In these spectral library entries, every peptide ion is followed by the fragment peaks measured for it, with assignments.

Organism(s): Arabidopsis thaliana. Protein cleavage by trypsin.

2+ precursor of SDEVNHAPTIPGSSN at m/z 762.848
  147.1120	3
  155.0808	8 "int PG"
  173.0910	5
  175.0699	1 "a2+"
  175.1186	3
  177.0866	1
  187.1062	4
  201.1227	3
  203.0674	5 "b2+"
  209.1028	1 "int HA"
  214.1190	3 "int VN"
  220.0917	7 "y2+"
  224.1026	2 "int PGS-H2O"
  242.1119	10 "int PGS"
  258.1083	2
  271.1024	2
  293.1236	3
  301.1514	3
  311.1339	10
  323.1437	1 "int NHA"
  329.1440	8 "int PGSS"
  332.1064	3 "b3+"
  343.1606	1 "int EVN"
  346.1348	2 "y4-H2O+"
  364.1428	1 "y4+"
  425.1750	4
  426.1601	2
  443.1879	5 "y5-H2O+"
  444.1707	21 "y5-NH3+"
  461.1970	100 "y5+"
  472.2015	4
  502.2776	3
  551.2623	1
  574.2801	1 "y6+"
  644.3146	4
  654.2854	7 "a6+"
  676.3148	5
  682.2757	18 "b6+"
  702.3516	2
  706.3822	4
  708.2902	1
  718.3901	2
  723.3995	3
  725.3151	7 "a7+"
  735.2991	5 "b7-H2O+"
  736.2872	3 "b7-NH3+"
  753.3115	63 "b7+"
  779.3773	1
  850.3731	2 "b8+"
  933.3983	9 "b9-H2O+"
  943.4985	13
  951.4088	12 "b9+"
  976.4636	3
  992.4821	7
  1010.4896	1
  1020.4758	12
  1036.4995	14 "a10+"
  1046.4825	22 "b10-H2O+"
  1064.4940	42 "b10+"
  1091.5634	1
  1179.5426	1
  1218.5620	3 "b12+"
  1305.6112	3 "b13+"
  1340.6263	2
How sure: 99%

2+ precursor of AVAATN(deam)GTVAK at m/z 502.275
  143.1173	72 "a2+"
  147.1122	4 "y1+"
  164.1056	1
  168.8654	1
  169.0974	2
  171.1118	49 "b2+"
  173.0914	2 "int AT"
  175.1186	3
  197.1288	3
  201.1234	2 "y2-NH3+"
  218.1497	9 "y2+"
  241.0813	2
  242.1489	21 "b3+"
  244.1287	2 "int AAT"
  253.2144	1
  254.7999	1
  256.0914	3 "int TN(deam)G-H2O"
  258.1432	2 "int GTV"
  262.7874	1
  274.1024	2 "int TN(deam)G"
  317.2187	8 "y3+"
  357.1378	2
  372.6990	6 "y8-H2O++"
  386.2058	5
  386.6974	1
  408.2148	9 "y9-H2O++"
  408.8553	2
  418.2632	3 "y4+"
  456.2074	2
  475.2861	23 "y5+"
  527.2429	7
  529.3613	2
  544.3019	3
  590.3127	35 "y6+"
  598.2885	7
  618.3110	3
  667.4227	2
  674.3526	3
  691.3619	44 "y7+"
  744.3900	3 "y8-H2O+"
  762.3961	37 "y8+"
  815.4178	13 "y9-H2O+"
  833.4307	100 "y9+"
How sure: 99%

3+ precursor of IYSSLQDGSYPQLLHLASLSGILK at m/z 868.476
  147.1122	7 "y1+"
  173.1273	9 "int SL-CO"
  201.1221	5 "int SL"
  226.1173	14 "int PQ"
  242.1489	12 "int LQ"
  244.0913	6 "int QD"
  249.1584	76 "a2+"
  251.1012	9 "int YS"
  260.1954	17 "y2+"
  270.1436	17 "int SSL-H2O"
  277.1407	5
  277.1552	36 "b2+"
  288.1536	7 "int SSL"
  313.1857	12
  320.1227	14
  339.2008	12 "int PQL"
  346.1733	7 "b3-H2O+"
  364.1854	13 "b3+"
  398.2384	11
  405.2115	6
  415.1968	13
  430.3029	6 "y4+"
  433.2057	29 "b4-H2O+"
  451.2149	11 "b4+"
  452.2849	7 "int PQLL"
  517.3320	12 "y5+"
  519.8169	8 "y10++"
  536.3037	9 "a5+"
  546.2916	8 "b5-H2O+"
  564.3015	6 "b5+"
  630.4171	6 "y6+"
  702.4236	6 "int PQLLHL"
  717.4484	17 "y7+"
  745.4557	90 "y14++"
  788.4865	36 "y8+"
  807.3874	5 "b7+"
  826.9874	31 "y15++"
  870.5037	12 "y16++"
  892.5132	6
  899.0127	79 "y17++"
  901.5668	32 "y9+"
  947.5126	10 "y18-H2O++"
  956.5256	100 "y18++"
  1003.5285	11
  1012.0420	76 "y19-NH3++"
  1020.5546	64 "y19++"
  1038.6260	55 "y10+"
  1077.0974	31 "y20++"
  1111.5984	9 "y21-H2O++"
  1120.6115	29 "y21++"
  1139.6292	5
  1151.7113	33 "y11+"
  1155.6180	14 "y22-NH3++"
  1164.1284	79 "y22++"
  1196.6550	11
  1230.7164	10
  1245.6642	8 "y23++"
  1264.8018	16 "y12+"
  1309.7410	6
  1343.7925	7
  1489.9045	98 "y14+"
  1539.7817	5
  1652.9492	13
  1912.0321	8 "y18+"
How sure: 99%

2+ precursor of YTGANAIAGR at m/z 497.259
  141.0652	2
  143.0809	2
  147.1124	8
  158.0921	8 "y1-NH3+"
  161.0916	3
  173.1287	2
  174.0894	2
  175.1186	17 "y1+"
  183.1486	7
  185.1275	2 "int AI"
  186.0870	2 "int AN"
  187.1435	11
  189.0868	2
  192.1011	36
  202.0856	4
  212.1024	4
  226.1179	3
  232.1389	2 "y2+"
  237.1241	24 "a2+"
  243.1090	2 "int GAN"
  247.1071	12 "b2-H2O+"
  251.1516	2
  260.1961	4
  265.1171	4 "b2+"
  267.1071	3
  269.1232	3
  272.1692	2
  283.1164	2
  286.1494	4 "y3-NH3+"
  303.1761	15 "y3+"
  304.1275	8 "b3-H2O+"
  309.1181	2
  314.1433	3 "int GANA"
  322.2615	2
  390.2108	15
  394.6290	3
  415.1950	3
  416.2582	15 "y4+"
  416.3092	2
  437.2148	2
  456.2588	8
  466.0820	2
  482.3069	4
  487.2983	11 "y5+"
  505.7964	17
  524.3270	8
  569.2758	18
  583.8420	9
  589.2959	3
  601.3397	26 "y6+"
  620.3252	4
  640.8620	10
  672.3869	5
  676.3865	5
  682.3580	10
  703.3566	4
  729.3970	100 "y8+"
  738.4235	5
  764.4059	3
  767.3613	3
  779.4106	22
  812.4271	3 "y9-H2O+"
  830.4449	34 "y9+"
  840.4291	8
How sure: 99%

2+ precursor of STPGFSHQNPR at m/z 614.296
  143.0812	2
  147.1123	4
  155.0808	6 "int PG"
  161.0917	4 "a2+"
  175.1186	4 "y1+"
  189.0863	4 "b2+"
  226.1172	5
  255.1442	1 "y2-NH3+"
  261.1548	4
  272.1706	7 "y2+"
  288.1691	1
  302.1487	2 "int PGF"
  371.1701	2
  386.2130	5 "y3+"
  389.1807	2 "int PGFS"
  433.2388	1
  443.2159	5 "y7++"
  446.2239	4
  471.7308	10 "y8++"
  475.7447	1
  498.2479	2
  512.2482	2
  514.2709	10 "y4+"
  520.2554	100 "y9++"
  563.2908	1
  596.2836	8
  604.2944	1
  633.3231	3
  651.3304	13 "y5+"
  654.3030	2
  704.3585	3
  705.3621	5
  720.8315	2
  738.3600	21 "y6+"
  769.3478	1
  834.4011	18
  885.4280	8 "y7+"
  942.4492	23 "y8+"
  956.4182	2 "b9+"
  965.4421	8
  1007.1183	2
  1039.5017	30 "y9+"
  1080.4821	8
How sure: 99%